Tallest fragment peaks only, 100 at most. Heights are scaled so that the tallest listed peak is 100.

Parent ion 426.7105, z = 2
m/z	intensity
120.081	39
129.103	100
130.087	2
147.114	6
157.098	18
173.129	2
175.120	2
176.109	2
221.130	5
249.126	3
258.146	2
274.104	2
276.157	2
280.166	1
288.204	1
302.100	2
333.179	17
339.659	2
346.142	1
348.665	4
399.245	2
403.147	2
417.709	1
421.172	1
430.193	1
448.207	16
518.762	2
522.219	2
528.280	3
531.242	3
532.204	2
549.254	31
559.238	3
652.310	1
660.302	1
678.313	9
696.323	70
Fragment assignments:
Imm-F: 120.081
a2: 129.103
y1-NH3: 130.087
y1: 147.114
b2: 157.098
internal FT-CO: 221.130
internal FT: 249.126
y2-H2O: 258.146
internal TDG: 274.104
y2: 276.157
internal DGE: 302.100
y3: 333.179
y6-H2O(2+): 339.659
y6(2+): 348.665
internal TDGE: 403.147
prec-H2O(2+): 417.709
internal FTDG: 421.172
y4-H2O: 430.193
y4: 448.207
y5-H2O: 531.242
y5: 549.254
y6-H2O: 678.313
y6: 696.323
Interpretation: GVFTDGEK (0.99)
Modified residues: none
Formula: C37H57N9O14
Calculated mass: 851.4025 Da
Intensity explained: 93%
Cleavages seen: 6 of 7
Species: Acididesulfobacillus acetoxydans
Measured neutral mass: 851.406 Da
Residues the ladder does not order: G1-V2

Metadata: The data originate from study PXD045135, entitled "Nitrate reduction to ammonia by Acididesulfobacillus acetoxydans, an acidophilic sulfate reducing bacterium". Source species: Acididesulfobacillus acetoxydans. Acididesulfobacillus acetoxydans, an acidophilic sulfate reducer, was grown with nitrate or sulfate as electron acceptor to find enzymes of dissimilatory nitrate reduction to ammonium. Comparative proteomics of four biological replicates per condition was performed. Experimental condition: strain: DSM 29876; material: cells; medium: anoxic basal medium with glycerol and yeast extract; time: mid-exponential phase; treatment: nitrate as electron acceptor (20 mM nitrate). Digested with trypsin. These are HCD spectra acquired on Orbitrap Exploris 480.